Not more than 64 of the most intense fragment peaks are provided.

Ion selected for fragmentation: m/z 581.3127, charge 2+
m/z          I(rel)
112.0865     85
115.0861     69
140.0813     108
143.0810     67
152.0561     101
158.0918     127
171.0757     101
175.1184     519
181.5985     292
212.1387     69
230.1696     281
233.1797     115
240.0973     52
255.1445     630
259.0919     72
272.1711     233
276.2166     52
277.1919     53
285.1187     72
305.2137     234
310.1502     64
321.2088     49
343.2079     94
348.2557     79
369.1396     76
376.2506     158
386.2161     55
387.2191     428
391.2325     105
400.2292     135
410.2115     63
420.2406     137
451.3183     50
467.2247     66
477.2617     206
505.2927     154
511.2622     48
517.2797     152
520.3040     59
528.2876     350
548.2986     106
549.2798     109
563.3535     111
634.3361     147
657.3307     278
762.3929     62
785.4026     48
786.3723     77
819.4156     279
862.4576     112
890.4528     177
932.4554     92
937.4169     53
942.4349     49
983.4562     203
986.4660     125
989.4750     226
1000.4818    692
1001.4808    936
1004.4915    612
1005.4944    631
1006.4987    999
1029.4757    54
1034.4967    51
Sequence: (+304.21)-AEEQGAPR, 99%
Modifications: a TMTpro tag on the N-terminus
Molecular formula: C42[13C]7H81N13[15N]2O17
Mass error: -0.2 ppm
Intensity explained: 33%
Cleavages seen: 7 of 7
Protein match: Apoptotic chromatin condensation inducer in the nucleus (Acin1, Q9JIX8)
Protein's organism: Mus musculus
Measured neutral mass: 1160.611 Da
Order taken from the database: none
Annotation: y1 (175.1184), y2 (272.1711), y3 (343.2079), y4 (400.2292), y5 (528.2876), y6 (657.3307), y7 (786.3723), b1 (376.2506), b2 (505.2927), b3 (634.3361), b4 (762.3929), b5 (819.4156), b6 (890.4528), y1-NH3 (158.0918), y2-NH3 (255.1445), y5-NH3 (511.2622), a1 (348.2557), a6 (862.4576), imm. R-NH3 (112.0865), intact tag (305.2137)

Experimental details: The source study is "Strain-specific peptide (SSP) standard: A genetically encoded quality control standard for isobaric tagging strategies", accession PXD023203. The biological source of the sample is Mus musculus. The protein sample was treated with trypsin for digestion. Instrument: Orbitrap Eclipse (fragmentation by HCD).